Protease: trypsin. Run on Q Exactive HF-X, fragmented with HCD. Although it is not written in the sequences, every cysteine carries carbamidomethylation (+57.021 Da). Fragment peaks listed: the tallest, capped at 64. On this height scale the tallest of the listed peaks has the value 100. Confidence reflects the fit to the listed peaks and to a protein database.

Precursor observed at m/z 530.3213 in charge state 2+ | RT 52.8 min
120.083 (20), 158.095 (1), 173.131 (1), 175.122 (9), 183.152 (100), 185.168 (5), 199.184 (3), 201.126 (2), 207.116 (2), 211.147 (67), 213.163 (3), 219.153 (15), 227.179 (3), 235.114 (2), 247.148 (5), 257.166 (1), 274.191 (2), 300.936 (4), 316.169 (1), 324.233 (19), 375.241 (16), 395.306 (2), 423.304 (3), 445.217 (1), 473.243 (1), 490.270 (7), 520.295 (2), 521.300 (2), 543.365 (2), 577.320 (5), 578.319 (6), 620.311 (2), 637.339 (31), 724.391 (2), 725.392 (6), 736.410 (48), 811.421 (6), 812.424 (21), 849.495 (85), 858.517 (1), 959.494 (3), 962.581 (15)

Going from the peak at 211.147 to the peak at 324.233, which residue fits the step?
The distance between the peaks is 113.086, which fits the residue mass of leucine or isoleucine (L/I), 113.084.

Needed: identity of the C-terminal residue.
R (arginine).

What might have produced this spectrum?
PIIVFDTVR, 99%

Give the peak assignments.
175.122 = y1; 274.191 = y2; 375.241 = y3; 490.270 = y4; 637.339 = y5; 736.410 = y6; 849.495 = y7; 962.581 = y8; 211.147 = b2; 324.233 = b3; 423.304 = b4; 158.095 = y1-NH3; 257.166 = y2-NH3; 473.243 = y4-NH3; 620.311 = y5-NH3; 183.152 = a2; 395.306 = a4; 173.131 = int(TV-CO); 185.168 = int(IV-CO); 199.184 = int(II-CO); 201.126 = int(TV); 213.163 = int(IV); 219.153 = int(VF-CO); 227.179 = int(II); 247.148 = int(VF); 120.083 = imm. F

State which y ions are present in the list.
y1, y2, y3, y4, y5, y6, y7 and y8.

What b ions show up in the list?
b2, b3 and b4.

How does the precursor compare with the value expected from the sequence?
Calculated m/z 530.3135 implies an error of +14.7 ppm.

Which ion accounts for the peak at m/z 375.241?
At m/z 375.241 the ion is y3, which denotes the last 3 residues (TVR), charge 1+.